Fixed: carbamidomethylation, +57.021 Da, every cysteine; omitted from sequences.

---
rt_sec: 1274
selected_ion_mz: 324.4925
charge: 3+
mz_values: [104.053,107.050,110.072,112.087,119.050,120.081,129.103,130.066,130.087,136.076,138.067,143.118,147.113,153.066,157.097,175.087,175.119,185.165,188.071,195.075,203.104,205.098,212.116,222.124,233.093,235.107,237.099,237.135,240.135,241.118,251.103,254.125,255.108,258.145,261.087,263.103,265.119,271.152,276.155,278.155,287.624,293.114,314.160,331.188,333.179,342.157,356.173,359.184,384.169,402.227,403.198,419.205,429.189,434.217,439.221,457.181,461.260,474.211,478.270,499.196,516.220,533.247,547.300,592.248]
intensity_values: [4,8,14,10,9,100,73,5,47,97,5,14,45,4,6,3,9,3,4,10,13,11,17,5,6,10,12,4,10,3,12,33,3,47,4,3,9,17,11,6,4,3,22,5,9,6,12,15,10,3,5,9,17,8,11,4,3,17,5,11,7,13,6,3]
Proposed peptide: NRFDYEK (strong)
Calculated mass: 970.4508 Da | Error: +5.0 ppm | Matched intensity: 61% | Protein: 4-alpha-glucanotransferase (FUT82_07830, A0A0B7GU09) | Protein positions: 103-109 | Observed mass: 970.456 Da
Annotation: 112.087 (imm(R-NH3)), 120.081 (imm(F)), 129.103 (y1-H2O), 130.066 (y2-NH3^2), 130.087 (y1-NH3), 136.076 (imm(Y)), 147.113 (y1), 235.107 (internal FD-CO), 254.125 (b2-NH3), 258.145 (y2-H2O), 263.103 (internal FD), 265.119 (internal YE-CO), 271.152 (b2), 276.155 (y2), 293.114 (internal YE), 342.157 (y5-H2O^2), 419.205 (internal RFD), 439.221 (y3), 516.220 (b4-NH3), 533.247 (b4)

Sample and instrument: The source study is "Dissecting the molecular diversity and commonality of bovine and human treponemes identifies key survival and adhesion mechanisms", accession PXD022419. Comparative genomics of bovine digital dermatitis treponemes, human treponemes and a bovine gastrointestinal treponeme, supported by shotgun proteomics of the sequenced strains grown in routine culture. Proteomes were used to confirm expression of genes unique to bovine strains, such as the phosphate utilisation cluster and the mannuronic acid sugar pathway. The sample: material: cell pellet. Proteolytic enzyme: trypsin. Mass spectrometer: Q Exactive.